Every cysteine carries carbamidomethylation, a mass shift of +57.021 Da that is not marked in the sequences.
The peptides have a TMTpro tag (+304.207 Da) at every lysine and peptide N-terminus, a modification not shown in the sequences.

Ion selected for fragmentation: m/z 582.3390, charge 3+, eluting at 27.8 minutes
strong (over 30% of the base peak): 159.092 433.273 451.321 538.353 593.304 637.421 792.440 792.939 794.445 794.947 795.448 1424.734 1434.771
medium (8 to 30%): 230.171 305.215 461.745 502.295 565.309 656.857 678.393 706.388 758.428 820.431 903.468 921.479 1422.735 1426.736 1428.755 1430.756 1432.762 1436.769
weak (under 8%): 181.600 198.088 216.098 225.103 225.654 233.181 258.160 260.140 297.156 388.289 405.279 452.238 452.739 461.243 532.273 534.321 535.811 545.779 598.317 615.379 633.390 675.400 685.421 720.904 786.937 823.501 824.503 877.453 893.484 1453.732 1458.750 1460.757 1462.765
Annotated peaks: no assignments
Hits: no confident match
Neutral mass: 1743.995 Da

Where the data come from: In terms of species, the sample is from Mus musculus. The sample: multiplex: pooled TMTpro-16plex channels of mixed experimental conditions. The peptides result from digestion with trypsin. Data were collected with HCD fragmentation on Orbitrap Eclipse.